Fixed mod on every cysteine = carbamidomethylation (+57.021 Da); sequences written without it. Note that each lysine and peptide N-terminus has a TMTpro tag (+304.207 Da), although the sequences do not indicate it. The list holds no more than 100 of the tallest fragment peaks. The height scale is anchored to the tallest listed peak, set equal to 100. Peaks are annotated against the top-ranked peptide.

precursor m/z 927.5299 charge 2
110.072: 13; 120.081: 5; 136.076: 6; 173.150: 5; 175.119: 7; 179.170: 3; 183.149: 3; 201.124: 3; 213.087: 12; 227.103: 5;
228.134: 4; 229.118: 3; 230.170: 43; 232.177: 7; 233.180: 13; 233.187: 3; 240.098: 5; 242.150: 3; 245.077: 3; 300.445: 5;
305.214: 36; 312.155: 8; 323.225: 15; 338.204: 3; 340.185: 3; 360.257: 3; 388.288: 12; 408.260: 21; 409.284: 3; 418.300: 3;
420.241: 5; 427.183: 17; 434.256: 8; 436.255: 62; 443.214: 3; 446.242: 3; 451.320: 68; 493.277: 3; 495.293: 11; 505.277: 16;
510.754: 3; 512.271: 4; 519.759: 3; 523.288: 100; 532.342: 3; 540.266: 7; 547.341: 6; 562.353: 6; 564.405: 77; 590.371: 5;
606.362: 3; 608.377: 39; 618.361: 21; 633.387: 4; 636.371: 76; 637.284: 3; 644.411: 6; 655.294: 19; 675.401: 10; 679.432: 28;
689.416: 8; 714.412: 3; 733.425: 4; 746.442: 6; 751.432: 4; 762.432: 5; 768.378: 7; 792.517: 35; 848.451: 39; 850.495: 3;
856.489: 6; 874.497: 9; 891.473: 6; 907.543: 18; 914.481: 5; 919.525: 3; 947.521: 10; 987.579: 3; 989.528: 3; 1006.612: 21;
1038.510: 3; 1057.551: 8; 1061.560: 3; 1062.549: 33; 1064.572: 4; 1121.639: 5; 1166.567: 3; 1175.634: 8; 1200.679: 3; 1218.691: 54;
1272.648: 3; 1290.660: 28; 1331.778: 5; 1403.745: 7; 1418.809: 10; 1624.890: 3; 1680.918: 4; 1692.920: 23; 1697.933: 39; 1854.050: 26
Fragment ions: y1+ +K = 451.320, y2+ +L = 564.405, y3+ +D = 679.432, y4+ +L = 792.517, y5+ +D = 907.543, y6+ +V = 1006.612, y7+ +D = 1121.639, y8+ +P = 1218.691, y9+ +L = 1331.778, y10+ +S = 1418.809, b1+ +M = 436.255, b2+ +S = 523.288, b3+ +L = 636.371, b4+ +P = 733.425, b5+ +D = 848.451, b6+ +V = 947.521, b7+ +D = 1062.549, b8+ +L = 1175.634, b9+ +D = 1290.660, b10+ +L = 1403.745, y8-H2O+ = 1200.679, b2-H2O+ = 505.277, b3-H2O+ = 618.361, b9-H2O+ = 1272.648, a1+ = 408.260, a2+ = 495.293, a3+ = 608.377, a6+ = 919.525, prec+ = 1854.050, int(SL) = 201.124, int(PD) = 213.087, int(DL) = 229.118, int(PDV) = 312.155, int(PDVD) = 427.183, int(DVDL) = 443.214, int(PDVDL) = 540.266, int(PDVDLD) = 655.294, intact tag = 305.214
Candidates:
#1 MSLPDVDLDLK (confidence 99%)
Mods: only the fixed ones | Chemical formula: C70[13C]14H142N14[15N]4O25S | Theoretical neutral mass: 1853.0465 Da | Intensity explained: 70% | Bonds covered: 10 of 10 | Observed mass: 1853.045 Da | Order not fixed by the main ion series: none

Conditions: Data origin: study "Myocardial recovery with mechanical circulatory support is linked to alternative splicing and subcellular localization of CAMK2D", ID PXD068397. Source species: Homo sapiens. Proteolytic enzyme: trypsin. MS instrument: Q Exactive HF-X. Fragment m/z values are singly charged equivalents where a charge could be assigned, and as recorded otherwise.